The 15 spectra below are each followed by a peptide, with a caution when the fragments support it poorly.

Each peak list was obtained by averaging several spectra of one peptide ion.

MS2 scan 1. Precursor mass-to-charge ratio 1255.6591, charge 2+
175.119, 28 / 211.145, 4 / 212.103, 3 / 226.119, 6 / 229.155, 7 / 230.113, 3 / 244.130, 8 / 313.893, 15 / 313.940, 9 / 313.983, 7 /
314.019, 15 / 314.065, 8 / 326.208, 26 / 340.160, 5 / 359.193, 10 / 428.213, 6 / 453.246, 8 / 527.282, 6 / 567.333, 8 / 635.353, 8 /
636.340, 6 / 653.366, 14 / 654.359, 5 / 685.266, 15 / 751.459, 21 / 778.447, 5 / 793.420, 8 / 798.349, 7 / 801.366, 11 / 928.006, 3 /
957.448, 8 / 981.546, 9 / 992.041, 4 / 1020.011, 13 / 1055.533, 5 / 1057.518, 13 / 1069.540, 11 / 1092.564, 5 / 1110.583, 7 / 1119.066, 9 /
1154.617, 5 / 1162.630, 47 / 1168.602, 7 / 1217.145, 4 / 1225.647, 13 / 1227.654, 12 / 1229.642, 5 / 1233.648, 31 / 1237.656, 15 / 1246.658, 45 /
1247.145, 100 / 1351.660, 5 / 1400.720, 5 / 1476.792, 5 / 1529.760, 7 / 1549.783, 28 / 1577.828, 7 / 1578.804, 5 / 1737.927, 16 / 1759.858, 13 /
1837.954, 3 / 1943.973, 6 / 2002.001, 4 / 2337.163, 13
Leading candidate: GEGLGNQFLTNIRETEAIGHVVR - 0.90
Modifications: none
Molecular formula: C108H176N34O35
Source protein: Ribosome-binding ATPase YchF (ychF, P0ABU2)
Peak labels: 175.119 -> y1, 567.333 -> y5, 751.459 -> y7, 928.006 -> y16++, 981.546 -> y9, 992.041 -> y17++, 1069.540 -> b20++, 1092.564 -> y10-H2O, 1110.583 -> y10, 1119.066 -> b21++, 1162.630 -> y21++, 1168.602 -> b22++, 1246.658 -> precursor-H2O++, 1247.145 -> precursor-NH3++, 1400.720 -> b13, 1476.792 -> y13-NH3, 1529.760 -> b14, 1577.828 -> y14-NH3, 1759.858 -> b16, 1837.954 -> y16-NH3, 1943.973 -> b18

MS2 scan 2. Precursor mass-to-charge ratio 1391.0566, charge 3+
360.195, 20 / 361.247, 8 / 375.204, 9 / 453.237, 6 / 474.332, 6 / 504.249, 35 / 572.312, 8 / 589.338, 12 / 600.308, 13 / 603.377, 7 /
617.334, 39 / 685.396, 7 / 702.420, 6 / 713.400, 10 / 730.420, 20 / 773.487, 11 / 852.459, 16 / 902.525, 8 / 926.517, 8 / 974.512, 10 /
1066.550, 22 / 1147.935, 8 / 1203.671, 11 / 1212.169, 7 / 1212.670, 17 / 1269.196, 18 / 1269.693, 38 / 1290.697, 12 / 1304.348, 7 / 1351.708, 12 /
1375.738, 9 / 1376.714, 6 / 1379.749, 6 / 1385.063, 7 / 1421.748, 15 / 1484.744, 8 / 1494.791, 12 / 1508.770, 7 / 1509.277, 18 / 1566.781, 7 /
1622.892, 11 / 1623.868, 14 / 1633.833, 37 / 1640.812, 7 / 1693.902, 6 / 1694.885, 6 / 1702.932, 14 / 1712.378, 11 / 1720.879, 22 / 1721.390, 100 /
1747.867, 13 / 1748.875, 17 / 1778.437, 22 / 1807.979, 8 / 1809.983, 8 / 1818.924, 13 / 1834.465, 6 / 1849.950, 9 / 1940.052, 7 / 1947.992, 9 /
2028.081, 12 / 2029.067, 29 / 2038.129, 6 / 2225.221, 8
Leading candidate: FINELLPVIDSLDRALEVADKAN(+0.98)PDMSAMVEGIELTLK - 0.99
Modifications: deamidation on N23
Molecular formula: C184H304N44O61S2
Source protein: Protein GrpE (grpE, P09372)
Peak labels: 361.247 -> y3, 375.204 -> b3, 474.332 -> y4, 504.249 -> b4, 589.338 -> a5, 600.308 -> b5-NH3, 603.377 -> y5, 617.334 -> b5, 702.420 -> a6, 713.400 -> b6-NH3, 730.420 -> b6, 773.487 -> y7, 902.525 -> y8, 974.512 -> y18++, 1203.671 -> y11, 1212.169 -> b22++, 1212.670 -> b22++ 13C, 1269.693 -> b23++, 1290.697 -> y12, 1304.348 -> y36+++, 1351.708 -> y25++, 1375.738 -> b25++, 1385.063 -> precursor-H2O+++, 1421.748 -> y13, 1484.744 -> b27++, 1509.277 -> y28++, 1566.781 -> y29++, 1633.833 -> y15, 1712.378 -> y32-H2O++, 1721.390 -> y32++, 1748.875 -> y16, 1834.465 -> y34++, 1947.992 -> y18, 2038.129 -> b18

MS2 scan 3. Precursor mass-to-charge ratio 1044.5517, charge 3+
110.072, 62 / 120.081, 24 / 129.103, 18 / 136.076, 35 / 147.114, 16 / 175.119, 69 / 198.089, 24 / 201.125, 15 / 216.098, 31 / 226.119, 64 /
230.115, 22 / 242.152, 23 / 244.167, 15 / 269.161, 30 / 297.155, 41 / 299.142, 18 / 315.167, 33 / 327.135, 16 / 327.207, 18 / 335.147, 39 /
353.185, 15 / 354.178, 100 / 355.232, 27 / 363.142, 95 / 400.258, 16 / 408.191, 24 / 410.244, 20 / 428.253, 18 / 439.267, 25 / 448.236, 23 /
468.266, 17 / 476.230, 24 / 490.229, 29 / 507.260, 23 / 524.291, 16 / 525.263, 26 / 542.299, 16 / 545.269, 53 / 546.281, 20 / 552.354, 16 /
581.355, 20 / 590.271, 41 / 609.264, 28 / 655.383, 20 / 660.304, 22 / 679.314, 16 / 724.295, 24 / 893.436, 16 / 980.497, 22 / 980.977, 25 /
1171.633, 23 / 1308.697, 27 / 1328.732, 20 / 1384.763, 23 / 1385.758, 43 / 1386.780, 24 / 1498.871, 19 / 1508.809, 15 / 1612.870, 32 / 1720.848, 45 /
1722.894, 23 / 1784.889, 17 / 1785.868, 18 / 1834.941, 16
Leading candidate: GGTVLNIPQQLILPDTVHEGIVIN(+0.98)SAEM(+15.99)R - 0.90
Modifications: deamidation on N24 and oxidation on M28
Molecular formula: C136H227N37O45S
Source protein: Probable L,D-transpeptidase YbiS (ybiS, P0AAX8)
Peak labels: 110.072 -> imm(H), 175.119 -> y1, 198.089 -> b3-H2O, 216.098 -> b3, 297.155 -> b4-H2O, 315.167 -> b4, 327.207 -> int VLN, 354.178 -> int PQQ, 355.232 -> int QLI, 400.258 -> a5, 410.244 -> b5-H2O, 428.253 -> b5, 524.291 -> b6-H2O, 525.263 -> y9++, 542.299 -> b6, 545.269 -> y10-NH3++, 609.264 -> y5, 655.383 -> b7, 660.304 -> y6-CH4SO, 679.314 -> int PDTVHE, 724.295 -> y6, 1720.848 -> y16-CH4SO, 1784.889 -> y16, 1785.868 -> y16 13C

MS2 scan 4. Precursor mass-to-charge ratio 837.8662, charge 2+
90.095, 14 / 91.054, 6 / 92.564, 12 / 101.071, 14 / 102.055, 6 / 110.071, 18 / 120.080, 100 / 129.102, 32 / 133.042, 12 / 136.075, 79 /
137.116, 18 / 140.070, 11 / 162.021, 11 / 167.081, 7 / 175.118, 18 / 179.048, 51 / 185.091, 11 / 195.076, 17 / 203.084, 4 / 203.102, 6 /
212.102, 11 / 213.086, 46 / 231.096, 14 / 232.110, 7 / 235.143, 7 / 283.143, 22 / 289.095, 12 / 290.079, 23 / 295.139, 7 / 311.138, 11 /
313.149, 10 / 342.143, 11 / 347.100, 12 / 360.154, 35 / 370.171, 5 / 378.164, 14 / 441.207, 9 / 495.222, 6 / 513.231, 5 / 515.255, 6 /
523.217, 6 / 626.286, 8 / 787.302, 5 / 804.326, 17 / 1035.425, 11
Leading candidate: ETFYVCKPSQGAGQC(+57.02) - 0.90
Modifications: carbamidomethylation on C15
Molecular formula: C71H107N19O24S2
Source protein: Galactokinase (galK, P0A6T3)
Peak labels: 101.071 -> imm(Q), 102.055 -> a1, 120.080 -> imm(F), 133.042 -> imm(C(cam)), 136.075 -> imm(Y), 167.081 -> int PS-H2O, 179.048 -> y1, 185.091 -> int PS, 203.084 -> int VC, 203.102 -> a2, 213.086 -> b2-H2O, 231.096 -> b2, 232.110 -> int CK, 283.143 -> int FY-CO, 289.095 -> y2-H2O, 290.079 -> y2-NH3, 295.139 -> int PSQ-H2O, 311.138 -> int FY, 313.149 -> int PSQ, 347.100 -> y3-NH3, 360.154 -> b3-H2O, 370.171 -> int PSQG, 378.164 -> b3, 441.207 -> int PSQGA, 523.217 -> b4-H2O, 787.302 -> y8-NH3, 804.326 -> y8, 1035.425 -> y10

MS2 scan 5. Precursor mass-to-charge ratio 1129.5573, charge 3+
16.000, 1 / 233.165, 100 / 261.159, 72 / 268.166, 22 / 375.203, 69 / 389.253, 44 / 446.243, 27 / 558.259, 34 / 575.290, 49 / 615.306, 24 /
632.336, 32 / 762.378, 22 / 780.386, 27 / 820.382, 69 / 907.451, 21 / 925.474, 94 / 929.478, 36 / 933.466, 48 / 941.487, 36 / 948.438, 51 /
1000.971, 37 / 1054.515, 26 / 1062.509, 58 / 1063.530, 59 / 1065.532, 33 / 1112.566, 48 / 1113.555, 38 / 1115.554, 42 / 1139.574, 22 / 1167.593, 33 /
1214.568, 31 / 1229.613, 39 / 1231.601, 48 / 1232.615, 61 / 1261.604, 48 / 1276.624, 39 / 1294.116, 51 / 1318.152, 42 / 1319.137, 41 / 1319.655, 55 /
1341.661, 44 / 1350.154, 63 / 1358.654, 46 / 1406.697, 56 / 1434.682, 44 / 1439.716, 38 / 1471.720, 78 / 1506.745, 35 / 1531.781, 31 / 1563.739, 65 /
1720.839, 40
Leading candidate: FLNAEIIEDILDRTAAQDGDM(+15.99)IFFGADNKK - 0.90
Modifications: oxidation on M21
Molecular formula: C149H232N38O50S
Source protein: Aspartate--tRNA ligase (aspS, P21889)
Peak labels: 233.165 -> a2, 261.159 -> b2, 375.203 -> b3, 389.253 -> y3, 446.243 -> b4, 558.259 -> b5-NH3, 575.290 -> b5, 615.306 -> y6-NH3, 632.336 -> y6, 762.378 -> y7-NH3, 1000.971 -> y18++, 1318.152 -> y24-CH4SO++, 1350.154 -> y24++, 1358.654 -> y12, 1406.697 -> b25++, 1506.745 -> y27++, 1531.781 -> y28-CH4SO++, 1563.739 -> y28++

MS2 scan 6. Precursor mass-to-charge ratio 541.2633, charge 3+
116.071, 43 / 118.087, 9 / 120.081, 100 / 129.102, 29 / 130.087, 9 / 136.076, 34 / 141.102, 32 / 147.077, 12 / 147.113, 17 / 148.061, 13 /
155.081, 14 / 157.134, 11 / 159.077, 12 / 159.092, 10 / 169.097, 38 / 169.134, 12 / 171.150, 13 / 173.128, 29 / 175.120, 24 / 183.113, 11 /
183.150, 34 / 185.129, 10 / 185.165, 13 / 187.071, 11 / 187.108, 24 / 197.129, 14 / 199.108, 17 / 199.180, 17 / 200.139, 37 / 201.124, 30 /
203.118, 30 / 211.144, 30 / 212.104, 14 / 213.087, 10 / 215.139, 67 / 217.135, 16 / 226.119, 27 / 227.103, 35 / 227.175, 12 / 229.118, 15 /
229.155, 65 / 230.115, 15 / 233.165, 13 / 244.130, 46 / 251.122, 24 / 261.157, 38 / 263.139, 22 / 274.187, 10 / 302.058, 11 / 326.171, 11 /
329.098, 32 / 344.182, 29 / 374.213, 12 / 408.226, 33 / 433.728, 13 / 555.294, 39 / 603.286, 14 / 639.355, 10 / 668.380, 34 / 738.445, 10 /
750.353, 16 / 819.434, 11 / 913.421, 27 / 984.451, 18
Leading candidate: FMGMDTASILFFNK - 0.90
Modifications: none
Molecular formula: C75H112N16O20S2
Peak labels: 120.081 -> imm(F), 129.102 -> y1-H2O, 130.087 -> y1-NH3, 147.113 -> y1, 244.130 -> y2-NH3, 251.122 -> a2, 261.157 -> y2, 408.226 -> y3, 555.294 -> y4, 668.380 -> y5

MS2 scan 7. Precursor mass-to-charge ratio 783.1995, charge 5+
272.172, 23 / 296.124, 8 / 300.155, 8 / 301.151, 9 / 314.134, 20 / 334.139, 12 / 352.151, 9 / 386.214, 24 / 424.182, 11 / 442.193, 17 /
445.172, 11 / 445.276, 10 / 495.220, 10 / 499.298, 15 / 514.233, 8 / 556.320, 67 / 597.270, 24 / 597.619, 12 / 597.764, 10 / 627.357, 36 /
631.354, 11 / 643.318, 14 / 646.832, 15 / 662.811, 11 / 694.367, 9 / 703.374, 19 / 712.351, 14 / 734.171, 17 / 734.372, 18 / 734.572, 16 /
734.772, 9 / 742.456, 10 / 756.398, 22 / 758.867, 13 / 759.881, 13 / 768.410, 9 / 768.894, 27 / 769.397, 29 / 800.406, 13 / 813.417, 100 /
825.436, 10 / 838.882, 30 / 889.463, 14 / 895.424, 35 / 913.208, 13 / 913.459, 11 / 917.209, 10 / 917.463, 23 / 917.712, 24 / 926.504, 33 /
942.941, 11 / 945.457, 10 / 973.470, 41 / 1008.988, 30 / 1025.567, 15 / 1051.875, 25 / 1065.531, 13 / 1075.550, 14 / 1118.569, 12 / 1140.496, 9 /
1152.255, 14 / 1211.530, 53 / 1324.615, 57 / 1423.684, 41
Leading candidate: FVPDTQAPLGIRQDLMLAGVIC(+57.02)GNRYEEHWNLAK - 0.90
Modifications: carbamidomethylation on C22
Molecular formula: C174H271N49O50S2
Source protein: Phenylalanine--tRNA ligase beta subunit (pheT, P07395)
Peak labels: 296.124 -> int PDT-H2O, 301.151 -> int TQA, 314.134 -> int PDT, 442.193 -> int PDTQ, 445.276 -> y4, 631.354 -> y5, 758.867 -> y12++, 768.410 -> y6, 838.882 -> y13++, 895.424 -> y14++, 973.470 -> y16++, 1008.988 -> y17++, 1051.875 -> y27+++, 1065.531 -> y18++, 1075.550 -> y28+++

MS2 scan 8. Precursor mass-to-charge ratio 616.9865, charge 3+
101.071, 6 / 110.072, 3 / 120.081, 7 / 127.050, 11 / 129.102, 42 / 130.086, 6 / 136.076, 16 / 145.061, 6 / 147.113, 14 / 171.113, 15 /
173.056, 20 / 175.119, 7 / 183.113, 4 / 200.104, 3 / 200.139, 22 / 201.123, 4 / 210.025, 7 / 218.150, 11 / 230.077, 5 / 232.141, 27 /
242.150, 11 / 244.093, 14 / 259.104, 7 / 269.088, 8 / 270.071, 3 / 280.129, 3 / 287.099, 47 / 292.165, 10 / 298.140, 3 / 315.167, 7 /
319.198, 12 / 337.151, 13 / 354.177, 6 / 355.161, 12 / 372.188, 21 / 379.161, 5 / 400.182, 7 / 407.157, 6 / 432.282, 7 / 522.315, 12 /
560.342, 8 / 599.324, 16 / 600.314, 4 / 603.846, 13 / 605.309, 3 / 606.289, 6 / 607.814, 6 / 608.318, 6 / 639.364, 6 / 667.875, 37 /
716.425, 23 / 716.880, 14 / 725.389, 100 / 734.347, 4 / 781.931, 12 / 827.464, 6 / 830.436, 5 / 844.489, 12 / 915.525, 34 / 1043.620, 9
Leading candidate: GDNIN(+0.98)GAYKAQGVQLTAK - 0.99
Modifications: deamidation on N5
Molecular formula: C79H129N23O28
Peak labels: 101.071 -> imm(Q), 129.102 -> y1-H2O, 130.086 -> y1-NH3, 136.076 -> imm(Y), 145.061 -> a2, 147.113 -> y1, 173.056 -> b2, 200.104 -> int AQ, 200.139 -> y2-H2O, 201.123 -> y2-NH3, 218.150 -> y2, 230.077 -> int DN, 242.150 -> int QL, 244.093 -> int N(+0.98)GA, 259.104 -> a3, 269.088 -> b3-H2O, 270.071 -> b3-NH3, 287.099 -> b3, 292.165 -> int YK, 319.198 -> y3, 372.188 -> a4, 400.182 -> b4, 407.157 -> int N(+0.98)GAY, 432.282 -> y4, 522.315 -> y10++, 560.342 -> y5, 603.846 -> y11++, 639.364 -> y12++, 667.875 -> y13++, 716.425 -> y7, 716.880 -> y14-NH3++, 725.389 -> y14++, 781.931 -> y15++, 827.464 -> y8-NH3, 830.436 -> y16-NH3++, 844.489 -> y8, 915.525 -> y9, 1043.620 -> y10

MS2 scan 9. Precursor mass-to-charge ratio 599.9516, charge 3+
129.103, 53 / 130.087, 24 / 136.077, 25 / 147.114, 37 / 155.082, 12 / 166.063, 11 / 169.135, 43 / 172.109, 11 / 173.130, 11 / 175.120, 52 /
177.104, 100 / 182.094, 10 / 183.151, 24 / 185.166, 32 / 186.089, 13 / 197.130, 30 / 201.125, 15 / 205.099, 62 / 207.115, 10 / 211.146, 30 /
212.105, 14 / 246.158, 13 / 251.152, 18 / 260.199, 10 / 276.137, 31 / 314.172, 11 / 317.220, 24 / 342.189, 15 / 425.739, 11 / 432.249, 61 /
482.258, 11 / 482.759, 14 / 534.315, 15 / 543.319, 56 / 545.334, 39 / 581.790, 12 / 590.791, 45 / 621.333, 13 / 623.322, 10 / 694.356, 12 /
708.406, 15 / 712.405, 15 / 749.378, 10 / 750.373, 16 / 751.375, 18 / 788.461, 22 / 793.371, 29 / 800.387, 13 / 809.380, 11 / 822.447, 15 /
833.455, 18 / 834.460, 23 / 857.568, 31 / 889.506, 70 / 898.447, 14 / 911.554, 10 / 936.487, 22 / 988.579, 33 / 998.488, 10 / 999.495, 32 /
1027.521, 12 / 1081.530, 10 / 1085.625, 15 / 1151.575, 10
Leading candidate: GFAADGQSQNNYLN(+0.98)GLK - 0.99
Modifications: deamidation on N14
Molecular formula: C77H116N22O28
Peak labels: 129.103 -> y1-H2O, 130.087 -> y1-NH3, 136.077 -> imm(Y), 147.114 -> y1, 177.104 -> a2, 205.099 -> b2, 260.199 -> y2, 276.137 -> b3, 317.220 -> y3, 432.249 -> y4, 545.334 -> y5, 822.447 -> y7, 936.487 -> y8, 1151.575 -> y10

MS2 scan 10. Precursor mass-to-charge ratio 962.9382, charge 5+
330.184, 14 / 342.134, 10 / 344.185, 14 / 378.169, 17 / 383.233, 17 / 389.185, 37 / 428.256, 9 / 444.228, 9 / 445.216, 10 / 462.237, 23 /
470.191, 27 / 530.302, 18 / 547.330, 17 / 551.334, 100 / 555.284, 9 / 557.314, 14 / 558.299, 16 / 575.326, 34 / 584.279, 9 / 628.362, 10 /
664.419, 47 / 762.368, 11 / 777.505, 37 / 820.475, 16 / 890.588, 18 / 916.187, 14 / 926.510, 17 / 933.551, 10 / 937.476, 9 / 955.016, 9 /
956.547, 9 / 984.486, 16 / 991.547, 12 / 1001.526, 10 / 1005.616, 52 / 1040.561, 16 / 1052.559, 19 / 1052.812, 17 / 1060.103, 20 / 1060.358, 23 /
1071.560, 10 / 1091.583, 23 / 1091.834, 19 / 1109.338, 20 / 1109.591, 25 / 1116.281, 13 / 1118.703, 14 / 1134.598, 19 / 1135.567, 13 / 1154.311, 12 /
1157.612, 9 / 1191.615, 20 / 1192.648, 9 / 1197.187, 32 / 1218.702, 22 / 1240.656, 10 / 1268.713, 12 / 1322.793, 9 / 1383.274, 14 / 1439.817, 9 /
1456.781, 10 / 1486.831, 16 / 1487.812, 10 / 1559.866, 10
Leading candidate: FSLNLPDEQIPLVIDKLHVALDGIMKPVTSGFGFIDLIIPGLHK - 0.60
Peak labels: 330.184 -> b3-H2O, 342.134 -> int PDE, 428.256 -> int SLNL, 444.228 -> b4-H2O, 445.216 -> b4-NH3, 462.237 -> b4, 470.191 -> int PDEQ, 547.330 -> a5, 551.334 -> y5, 557.314 -> b5-H2O, 558.299 -> b5-NH3, 575.326 -> b5, 664.419 -> y6, 777.505 -> y7, 890.588 -> y8, 1005.616 -> y9, 1118.703 -> y10, 1218.702 -> y34+++, 1322.793 -> y12

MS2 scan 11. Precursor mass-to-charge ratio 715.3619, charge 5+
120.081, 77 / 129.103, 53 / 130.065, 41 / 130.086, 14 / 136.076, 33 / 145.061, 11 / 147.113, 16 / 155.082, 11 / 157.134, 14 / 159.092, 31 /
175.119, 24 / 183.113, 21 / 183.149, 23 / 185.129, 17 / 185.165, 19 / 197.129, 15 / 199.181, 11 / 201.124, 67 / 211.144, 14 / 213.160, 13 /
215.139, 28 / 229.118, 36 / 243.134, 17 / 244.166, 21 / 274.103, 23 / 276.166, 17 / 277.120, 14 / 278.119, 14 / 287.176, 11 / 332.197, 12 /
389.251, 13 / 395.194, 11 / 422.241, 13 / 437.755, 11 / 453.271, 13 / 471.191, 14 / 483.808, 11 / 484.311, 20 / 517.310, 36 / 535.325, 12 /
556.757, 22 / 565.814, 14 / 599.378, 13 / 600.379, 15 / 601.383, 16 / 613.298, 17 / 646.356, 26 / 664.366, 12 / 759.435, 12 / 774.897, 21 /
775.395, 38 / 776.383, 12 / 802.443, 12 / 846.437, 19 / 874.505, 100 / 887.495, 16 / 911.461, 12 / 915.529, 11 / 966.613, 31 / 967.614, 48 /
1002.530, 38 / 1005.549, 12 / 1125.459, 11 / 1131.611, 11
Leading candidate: EVLPPQHN(+0.98)C(+57.02)LHQLWSALSTTEKDQLEQITR - 0.90
Modifications: deamidation on N8 and carbamidomethylation on C9
Molecular formula: C155H246N44O51S
Source protein: Transcriptional repressor MprA (mprA, P0ACR9)
Peak labels: 159.092 -> imm(W), 175.119 -> y1, 201.124 -> a2, 229.118 -> b2, 276.166 -> y2, 389.251 -> y3, 517.310 -> y4, 565.814 -> y9++, 646.356 -> y5, 664.366 -> b6, 759.435 -> y6, 774.897 -> y13++, 775.395 -> y13++ 13C, 887.495 -> y7, 1002.530 -> y8

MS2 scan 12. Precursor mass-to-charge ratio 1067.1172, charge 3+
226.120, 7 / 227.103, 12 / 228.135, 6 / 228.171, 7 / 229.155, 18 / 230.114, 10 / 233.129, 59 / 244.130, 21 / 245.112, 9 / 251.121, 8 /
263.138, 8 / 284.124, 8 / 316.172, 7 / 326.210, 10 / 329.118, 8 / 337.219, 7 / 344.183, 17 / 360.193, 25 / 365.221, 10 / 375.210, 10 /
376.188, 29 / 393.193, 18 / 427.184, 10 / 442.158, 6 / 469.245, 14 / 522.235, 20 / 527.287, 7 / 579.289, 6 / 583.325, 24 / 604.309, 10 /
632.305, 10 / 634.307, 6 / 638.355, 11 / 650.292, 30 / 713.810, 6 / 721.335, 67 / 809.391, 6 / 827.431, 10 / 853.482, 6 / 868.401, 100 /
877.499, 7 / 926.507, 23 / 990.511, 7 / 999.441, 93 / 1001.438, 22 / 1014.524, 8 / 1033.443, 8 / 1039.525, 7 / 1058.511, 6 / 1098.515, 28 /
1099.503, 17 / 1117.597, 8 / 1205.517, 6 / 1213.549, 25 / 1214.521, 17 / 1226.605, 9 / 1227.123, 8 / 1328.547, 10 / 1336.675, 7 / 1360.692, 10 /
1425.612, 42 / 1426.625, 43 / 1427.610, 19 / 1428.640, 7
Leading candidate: GC(+57.02)MLAM(+15.99)VPLYPYSC(+57.02)N(+0.98)PDDVMFAQESMR - 0.50; else GC(+57.02)M(+15.99)LAMVPLYPYSC(+57.02)N(+0.98)PDDVMFAQESMR - 0.40
Source protein: 6-phospho-beta-glucosidase BglA (bglA, Q46829)
Peak labels under the best match: 316.172 -> int MLA, 393.193 -> y3, 427.184 -> int PDDV, 522.235 -> y4, 650.292 -> y5, 721.335 -> y6, 868.401 -> y7, 999.441 -> y8, 1098.515 -> y9, 1099.503 -> y9 13C, 1213.549 -> y10, 1328.547 -> y11, 1425.612 -> y12, 1426.625 -> y12 13C, 1427.610 -> y12 13C2

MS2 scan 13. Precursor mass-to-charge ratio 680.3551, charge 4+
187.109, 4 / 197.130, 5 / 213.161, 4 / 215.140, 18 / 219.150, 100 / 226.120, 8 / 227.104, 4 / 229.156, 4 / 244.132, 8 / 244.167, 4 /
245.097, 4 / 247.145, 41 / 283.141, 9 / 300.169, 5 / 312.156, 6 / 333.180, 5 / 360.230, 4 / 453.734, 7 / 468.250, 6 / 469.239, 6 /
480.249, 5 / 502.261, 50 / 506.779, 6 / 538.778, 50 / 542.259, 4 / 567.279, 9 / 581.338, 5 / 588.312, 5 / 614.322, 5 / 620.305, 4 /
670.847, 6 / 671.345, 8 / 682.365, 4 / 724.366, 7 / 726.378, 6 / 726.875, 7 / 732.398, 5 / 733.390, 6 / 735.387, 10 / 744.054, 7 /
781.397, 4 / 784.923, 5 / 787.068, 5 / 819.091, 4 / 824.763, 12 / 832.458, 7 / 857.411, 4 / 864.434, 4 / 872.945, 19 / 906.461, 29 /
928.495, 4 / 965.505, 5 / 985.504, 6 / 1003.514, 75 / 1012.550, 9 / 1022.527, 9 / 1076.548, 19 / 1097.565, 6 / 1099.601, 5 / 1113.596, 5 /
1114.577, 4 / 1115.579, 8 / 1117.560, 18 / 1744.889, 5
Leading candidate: FVLESVNGKPVTSDKNPPEISFGEK - 0.99
Modifications: none
Molecular formula: C122H192N30O40
Source protein: Heat shock protein HslJ (hslJ, P52644)
Peak labels: 187.109 -> int SV, 197.130 -> int PV, 213.161 -> int VL, 219.150 -> a2, 227.104 -> int PE, 244.132 -> int DK, 247.145 -> b2, 300.169 -> int NGK, 333.180 -> y3, 360.230 -> b3, 453.734 -> y8++, 480.249 -> y4, 502.261 -> y9++, 567.279 -> y5, 614.322 -> y11-H2O++, 671.345 -> int PPEISF, 724.366 -> y13++, 744.054 -> y21+++, 787.068 -> y22+++, 824.763 -> y23+++, 864.434 -> y16-NH3++, 872.945 -> y16++, 906.461 -> y8, 965.505 -> y18++, 985.504 -> y9-H2O, 1003.514 -> y9, 1022.527 -> y19++, 1115.579 -> y21++, 1117.560 -> y10, 1744.889 -> y16

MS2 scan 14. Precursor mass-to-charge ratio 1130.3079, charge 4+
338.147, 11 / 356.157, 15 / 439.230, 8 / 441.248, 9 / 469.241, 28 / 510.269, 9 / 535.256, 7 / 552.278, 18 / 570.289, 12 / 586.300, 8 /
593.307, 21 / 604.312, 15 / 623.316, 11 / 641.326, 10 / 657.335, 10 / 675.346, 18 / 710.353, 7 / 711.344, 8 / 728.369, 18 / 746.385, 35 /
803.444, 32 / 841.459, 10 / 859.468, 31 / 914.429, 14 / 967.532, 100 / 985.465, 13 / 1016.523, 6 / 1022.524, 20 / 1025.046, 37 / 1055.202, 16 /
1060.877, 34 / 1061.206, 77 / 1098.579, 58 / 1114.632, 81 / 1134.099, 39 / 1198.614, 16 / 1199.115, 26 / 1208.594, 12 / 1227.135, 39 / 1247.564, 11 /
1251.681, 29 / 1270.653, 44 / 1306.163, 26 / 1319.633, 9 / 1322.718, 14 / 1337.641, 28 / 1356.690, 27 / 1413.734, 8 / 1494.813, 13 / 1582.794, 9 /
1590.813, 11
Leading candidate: FSQAGLAAIYDAEPGSN(+0.98)LTASGEAFDPTQLTAAHPTLPIPSYAR - 0.99
Modifications: deamidation on N17
Molecular formula: C202H305N51O67
Source protein: Endolytic peptidoglycan transglycosylase RlpA (rlpA, P10100)
Peak labels: 586.300 -> b6-H2O, 593.307 -> y5, 604.312 -> b6, 657.335 -> b7-H2O, 675.346 -> b7, 728.369 -> b8-H2O, 746.385 -> b8, 803.444 -> y7, 841.459 -> b9-H2O, 859.468 -> b9, 967.532 -> y18++, 1016.523 -> y19-NH3++, 1022.524 -> b10, 1025.046 -> y19++, 1061.206 -> y31+++, 1098.579 -> y20++, 1114.632 -> y10, 1134.099 -> y21++, 1198.614 -> y22++, 1199.115 -> y22++ 13C, 1208.594 -> b12, 1227.135 -> y23++, 1251.681 -> y11, 1270.653 -> y24++, 1306.163 -> y25++, 1319.633 -> b13-H2O, 1322.718 -> y12, 1337.641 -> b13, 1356.690 -> y26++, 1494.813 -> y14, 1582.794 -> y31-NH3++

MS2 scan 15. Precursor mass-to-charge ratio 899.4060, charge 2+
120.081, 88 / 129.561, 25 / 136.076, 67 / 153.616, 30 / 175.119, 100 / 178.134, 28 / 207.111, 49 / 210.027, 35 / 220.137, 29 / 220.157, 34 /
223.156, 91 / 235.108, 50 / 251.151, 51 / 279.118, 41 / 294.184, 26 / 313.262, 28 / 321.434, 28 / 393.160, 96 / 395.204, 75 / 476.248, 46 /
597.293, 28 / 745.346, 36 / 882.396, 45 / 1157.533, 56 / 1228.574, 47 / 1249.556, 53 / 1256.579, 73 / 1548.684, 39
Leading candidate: FMNLAFQHM(+15.99)ADTAER - 0.90
Modifications: oxidation on M9
Molecular formula: C77H116N22O24S2
Source protein: Uncharacterized protein YecA (yecA, P0AD05)
Peak labels: 120.081 -> imm(F), 175.119 -> y1, 279.118 -> b2, 393.160 -> b3, 476.248 -> y4, 745.346 -> y7-CH4SO, 882.396 -> y8-CH4SO, 1157.533 -> y10-CH4SO, 1228.574 -> y11-CH4SO

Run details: The sample analysed here came from Escherichia coli. The data were collected using HCD fragmentation.